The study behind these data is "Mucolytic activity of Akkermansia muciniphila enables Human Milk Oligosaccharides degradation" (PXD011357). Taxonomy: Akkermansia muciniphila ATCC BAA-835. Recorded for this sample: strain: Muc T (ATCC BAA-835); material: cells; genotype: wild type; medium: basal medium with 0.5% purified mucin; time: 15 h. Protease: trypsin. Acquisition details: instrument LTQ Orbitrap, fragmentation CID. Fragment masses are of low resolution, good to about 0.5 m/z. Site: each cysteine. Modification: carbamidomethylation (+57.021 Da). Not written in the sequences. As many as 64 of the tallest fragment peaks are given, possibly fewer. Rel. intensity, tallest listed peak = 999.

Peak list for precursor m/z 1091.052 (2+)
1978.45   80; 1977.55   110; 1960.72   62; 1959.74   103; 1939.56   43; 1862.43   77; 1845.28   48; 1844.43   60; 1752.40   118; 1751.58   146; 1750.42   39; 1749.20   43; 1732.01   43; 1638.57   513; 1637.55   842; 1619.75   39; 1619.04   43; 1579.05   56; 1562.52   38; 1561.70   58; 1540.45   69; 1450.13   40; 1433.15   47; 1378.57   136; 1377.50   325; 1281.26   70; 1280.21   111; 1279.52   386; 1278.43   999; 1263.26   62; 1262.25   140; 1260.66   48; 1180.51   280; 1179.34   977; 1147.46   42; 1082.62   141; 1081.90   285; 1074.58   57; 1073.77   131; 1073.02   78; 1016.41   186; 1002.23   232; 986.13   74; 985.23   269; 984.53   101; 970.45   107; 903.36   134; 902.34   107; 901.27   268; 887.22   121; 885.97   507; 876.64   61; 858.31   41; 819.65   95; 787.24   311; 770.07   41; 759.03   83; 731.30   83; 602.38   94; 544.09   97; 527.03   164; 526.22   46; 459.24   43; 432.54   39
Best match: QLGMNPYVVYDGLEGLIDGK [secure, 99%]
Chemical formula: C98H153N23O31S; Calculated mass: 2180.0824 Da; Intensity explained: 80%; Bonds covered: 12 of 19; Protein: 6-phosphofructokinase (Amuc_0210, B2UMA5); Position in protein: 29-48; Order not fixed by the main ion series: Q1-L2, G3-M4, G12-L13, G15-D18, G19-K20
Peak identities:
| m/z | ion |
|---|---|
| 602.38 | y6 |
| 731.30 | y7 |
| 901.27 | y9 |
| 1016.41 | y10 |
| 1179.34 | y11 |
| 1278.43 | y12 |
| 1377.50 | y13 |
| 1540.45 | y14 |
| 1637.55 | y15 |
| 819.65 | y15++ |
| 1751.58 | y16 |
| 1939.56 | y18 |
| 970.45 | y18++ |
| 544.09 | b5 |
| 903.36 | b8 |
| 1002.23 | b9 |
| 1280.21 | b11 |
| 1977.55 | b18 |
| 527.03 | b5-NH3 |
| 787.24 | b7-NH3 |
| 985.23 | b9-NH3 |
| 1147.46 | b10-H2O |
| 1262.25 | b11-H2O |
| 1561.70 | b14-H2O |
| 1959.74 | b18-H2O |
| 1081.90 | p-H2O++ |
| 1082.62 | p-NH3++ |
| 902.34 | y9 isotope |
| 986.13 | b9-NH3 isotope |
| 1180.51 | y11 isotope |
| 1279.52 | y12 isotope |
| 1281.26 | b11 isotope |
| 1378.57 | y13 isotope |
| 1638.57 | y15 isotope |
| 1752.40 | y16 isotope |
| 1978.45 | b18 isotope |